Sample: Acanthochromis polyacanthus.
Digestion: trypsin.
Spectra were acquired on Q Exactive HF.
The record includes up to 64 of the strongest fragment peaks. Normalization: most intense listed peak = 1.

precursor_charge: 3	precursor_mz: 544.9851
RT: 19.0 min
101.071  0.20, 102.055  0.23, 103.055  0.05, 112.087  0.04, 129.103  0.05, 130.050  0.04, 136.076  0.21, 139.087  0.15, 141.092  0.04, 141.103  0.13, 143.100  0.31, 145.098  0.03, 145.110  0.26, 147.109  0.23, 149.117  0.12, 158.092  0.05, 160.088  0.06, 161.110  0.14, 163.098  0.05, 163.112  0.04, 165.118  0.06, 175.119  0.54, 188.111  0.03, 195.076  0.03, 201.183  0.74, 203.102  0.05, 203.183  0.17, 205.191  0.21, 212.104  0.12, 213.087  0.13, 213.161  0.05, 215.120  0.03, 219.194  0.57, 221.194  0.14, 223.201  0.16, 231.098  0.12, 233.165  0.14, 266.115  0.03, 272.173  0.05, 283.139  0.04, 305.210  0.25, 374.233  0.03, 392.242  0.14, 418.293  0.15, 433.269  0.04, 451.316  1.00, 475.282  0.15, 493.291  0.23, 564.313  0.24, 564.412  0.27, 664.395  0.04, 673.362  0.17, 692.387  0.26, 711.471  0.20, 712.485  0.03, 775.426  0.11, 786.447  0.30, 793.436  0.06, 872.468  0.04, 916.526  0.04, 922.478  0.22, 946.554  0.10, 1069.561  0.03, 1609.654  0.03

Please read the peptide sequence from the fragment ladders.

The 3+ precursor at m/z 544.9851 corresponds to a neutral mass of 1631.933 Da.

For the y series, read from the C-terminus and start from water plus a proton (19.018):
y1 451.316: +432.298 = K(+304.21)
y2 564.412: +113.096 = L/I
y3 711.471: +147.059 = F
Step from the final y ion to the whole peptide (MH+): 921.47 = residues not identified by this step

b series, read from the N-terminus, starting from a proton (1.007):
b1 392.242: +391.235 = S with the terminal +304.21
b2 493.291: +101.049 = T
b4 692.387: +199.096 = a mass that would fit A + Q
b5 793.436: +101.049 = T
b6 922.478: +129.042 = E
b7 1069.561: +147.083 = F
From the last b ion to the whole peptide (MH+, less water): 545.37 = a mass that would fit K(+304.21) + L/I

The steps fix [iTRAQ8plex]-ST{199.096}TEFLK[iTRAQ8plex], where a mass stands for residues that they leave open. Read L as L or I.

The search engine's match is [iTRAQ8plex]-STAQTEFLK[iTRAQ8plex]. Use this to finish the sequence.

199.096 Da is AQ, whose residues add up to 199.096.
Whole peptide: calculated 1631.934 Da, measured 1631.933.

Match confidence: 99%
Peaks accounted for:
* 451.316 = y1
* 564.412 = y2
* 692.387 = b4
* 305.210 = whole tag
* 102.055 = E immonium
* 493.291 = b2
* 922.478 = b6
* 101.071 = Q immonium
* 711.471 = y3
* 475.282 = b2-18
* 392.242 = b1
* 775.426 = b5-18
* 793.436 = b5
* 664.395 = a4
* 1069.561 = b7